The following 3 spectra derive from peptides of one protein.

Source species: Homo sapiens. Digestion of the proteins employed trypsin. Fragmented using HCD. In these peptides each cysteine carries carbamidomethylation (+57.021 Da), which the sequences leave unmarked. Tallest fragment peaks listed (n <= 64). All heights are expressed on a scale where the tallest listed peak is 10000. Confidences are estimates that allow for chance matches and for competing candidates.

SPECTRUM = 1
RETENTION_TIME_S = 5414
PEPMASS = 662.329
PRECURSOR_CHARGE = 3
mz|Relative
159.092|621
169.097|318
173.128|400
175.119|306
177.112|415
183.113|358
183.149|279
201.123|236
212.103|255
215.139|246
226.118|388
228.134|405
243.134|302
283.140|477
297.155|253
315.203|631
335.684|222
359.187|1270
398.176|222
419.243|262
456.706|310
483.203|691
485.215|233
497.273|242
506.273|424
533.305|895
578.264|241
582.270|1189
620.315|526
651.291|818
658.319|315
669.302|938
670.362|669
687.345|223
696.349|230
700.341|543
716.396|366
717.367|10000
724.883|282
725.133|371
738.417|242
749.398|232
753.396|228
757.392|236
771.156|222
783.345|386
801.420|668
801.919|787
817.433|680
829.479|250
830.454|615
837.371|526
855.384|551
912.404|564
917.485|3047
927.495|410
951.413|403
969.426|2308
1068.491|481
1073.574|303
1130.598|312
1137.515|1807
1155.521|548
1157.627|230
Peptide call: (ac)-HTAMVSWGGVSIPNSPFR
P(correct): 99%
Ions assigned: 717.37 (y6); 917.49 (y8); 969.43 (b9); 1137.52 (b11-H2O); 359.19 (y6 2+); 582.27 (b5); 669.30 (b6); 651.29 (b6-H2O); 483.20 (b4); 159.09 (imm(W)); 830.45 (y7); 912.40 (b8); 855.38 (b7); 1155.52 (b11); 700.34 (y6-NH3); 620.32 (y5); 837.37 (b7-H2O); 1068.49 (b10); 506.27 (y4); 951.41 (b9-H2O); 173.13 (SI-CO internal); 183.11 (SI-H2O internal); 1130.60 (y11); 456.71 (b8 2+); 175.12 (y1); 1073.57 (y10); 419.24 (y3); 212.10 (PN internal); 578.26 (b11 2+); 201.12 (SI internal); 485.22 (b9 2+)

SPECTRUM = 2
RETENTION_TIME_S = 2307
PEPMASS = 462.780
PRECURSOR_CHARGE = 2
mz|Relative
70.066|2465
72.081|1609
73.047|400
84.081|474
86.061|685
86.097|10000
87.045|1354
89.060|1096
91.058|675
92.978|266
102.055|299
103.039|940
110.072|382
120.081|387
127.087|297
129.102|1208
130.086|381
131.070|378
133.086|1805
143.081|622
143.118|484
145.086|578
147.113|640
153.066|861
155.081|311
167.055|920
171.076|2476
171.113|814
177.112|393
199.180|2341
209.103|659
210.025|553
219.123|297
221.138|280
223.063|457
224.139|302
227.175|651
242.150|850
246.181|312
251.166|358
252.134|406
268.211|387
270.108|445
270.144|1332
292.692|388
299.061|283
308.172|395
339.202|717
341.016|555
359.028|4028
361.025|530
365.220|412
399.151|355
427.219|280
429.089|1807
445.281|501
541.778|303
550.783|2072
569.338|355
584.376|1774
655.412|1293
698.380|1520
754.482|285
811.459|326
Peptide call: (ac)-AGVAPLQVK
P(correct): 99%
Ions assigned: 86.10 (imm(L/I)); 171.08 (b2); 70.07 (imm(P)); 584.38 (y5); 72.08 (imm(V)); 270.14 (b3); 655.41 (y6); 129.10 (y1-H2O); 153.07 (b2-H2O); 242.15 (a3); 171.11 (VA internal); 339.20 (PLQ internal); 86.06 (a1); 147.11 (y1); 143.08 (a2); 143.12 (VA-CO internal); 84.08 (imm(K-NH3)); 252.13 (b3-H2O); 292.69 (y5 2+); 130.09 (y1-NH3); 246.18 (y2); 754.48 (y7)

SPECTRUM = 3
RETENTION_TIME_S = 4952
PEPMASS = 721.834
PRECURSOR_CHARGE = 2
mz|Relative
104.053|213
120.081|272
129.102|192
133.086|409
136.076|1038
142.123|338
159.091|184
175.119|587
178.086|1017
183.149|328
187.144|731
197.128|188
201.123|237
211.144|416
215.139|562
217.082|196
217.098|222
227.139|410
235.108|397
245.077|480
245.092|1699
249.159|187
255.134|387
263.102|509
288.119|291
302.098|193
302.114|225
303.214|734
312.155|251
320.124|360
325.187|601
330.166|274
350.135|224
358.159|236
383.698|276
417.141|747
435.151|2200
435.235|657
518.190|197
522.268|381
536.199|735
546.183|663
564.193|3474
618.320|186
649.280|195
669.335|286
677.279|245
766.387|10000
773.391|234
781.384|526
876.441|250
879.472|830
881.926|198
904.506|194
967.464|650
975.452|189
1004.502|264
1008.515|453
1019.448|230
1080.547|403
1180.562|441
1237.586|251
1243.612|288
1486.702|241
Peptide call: (ac)-YGGDEIPFSPYR
P(correct): 99%
Ions assigned: 766.39 (y6); 564.19 (b5); 435.15 (b4); 245.09 (b2-H2O); 136.08 (imm(Y)); 178.09 (a1); 879.47 (y7); 417.14 (b4-H2O); 536.20 (a5); 546.18 (b5-H2O); 435.24 (y3); 175.12 (y1); 263.10 (b2); 245.08 (DE internal); 1008.52 (y8); 1180.56 (y10); 211.14 (IP internal); 235.11 (a2); 522.27 (y4); 320.12 (b3); 183.15 (IP-CO internal); 669.34 (y5); 383.70 (y6 2+); 120.08 (imm(F)); 1237.59 (y11); 677.28 (b6); 358.16 (DEI internal); 302.11 (b3-H2O); 217.08 (DE-CO internal); 649.28 (a6); 302.10 (GDE internal)

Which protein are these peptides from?
Filamin-A (FLNA, P21333).